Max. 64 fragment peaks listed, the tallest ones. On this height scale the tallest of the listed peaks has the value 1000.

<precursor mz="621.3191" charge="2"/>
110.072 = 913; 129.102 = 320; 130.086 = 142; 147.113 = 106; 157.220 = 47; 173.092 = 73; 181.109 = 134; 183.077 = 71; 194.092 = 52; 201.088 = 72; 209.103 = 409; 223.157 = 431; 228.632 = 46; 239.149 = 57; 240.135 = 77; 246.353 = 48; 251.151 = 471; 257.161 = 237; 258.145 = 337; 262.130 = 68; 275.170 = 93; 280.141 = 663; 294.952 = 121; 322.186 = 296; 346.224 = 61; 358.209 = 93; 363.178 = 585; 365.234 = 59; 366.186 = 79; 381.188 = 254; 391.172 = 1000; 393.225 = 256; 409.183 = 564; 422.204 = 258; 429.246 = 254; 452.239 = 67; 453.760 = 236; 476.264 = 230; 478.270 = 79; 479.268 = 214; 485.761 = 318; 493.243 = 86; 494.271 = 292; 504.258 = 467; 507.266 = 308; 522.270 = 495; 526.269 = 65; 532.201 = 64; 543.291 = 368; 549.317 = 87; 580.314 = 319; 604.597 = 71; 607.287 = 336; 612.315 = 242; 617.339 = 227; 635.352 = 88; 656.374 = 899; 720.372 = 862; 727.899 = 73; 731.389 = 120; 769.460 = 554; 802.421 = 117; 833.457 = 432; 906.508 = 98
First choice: EAAHIINAM[Oxidation]QK - 99%
Chemical formula: C52H88N16O17S | Monoisotopic mass: 1240.6234 Da | Precursor mass error: +0.2 ppm | Bond coverage: 9 of 10 | Protein match: Serine/threonine-protein kinase Nek11 (NEK11, Q8NG66) | Protein positions: 313-323 | Residues the ladder does not order: E1-A2
Peak labels: 147.11 = y1 | 275.17 = y2 | 422.20 = y3 | 493.24 = y4 | 607.29 = y5 | 720.37 = y6 | 833.46 = y7 | 485.76 = y8++ | 201.09 = b2 | 409.18 = b4 | 522.27 = b5 | 635.35 = b6 | 129.10 = y1-H2O | 130.09 = y1-NH3 | 257.16 = y2-H2O | 258.15 = y2-NH3 | 358.21 = y3-CH4SO | 429.25 = y4-CH4SO | 543.29 = y5-CH4SO | 656.37 = y6-CH4SO | 769.46 = y7-CH4SO | 453.76 = y8-CH4SO++ | 183.08 = b2-H2O | 391.17 = b4-H2O | 504.26 = b5-H2O | 617.34 = b6-H2O | 731.39 = b7-H2O | 802.42 = b8-H2O | 173.09 = a2 | 381.19 = a4 | 494.27 = a5 | 612.32 = precursor-H2O++ | 181.11 = internal AH-CO | 209.10 = internal AH | 223.16 = internal HI-CO | 251.15 = internal HI | 280.14 = internal AAH | 322.19 = internal AHI | 393.23 = internal AAHI | 110.07 = imm. H

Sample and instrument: Organism(s): Homo sapiens. Protease: trypsin. MS2 fragmentation method: HCD.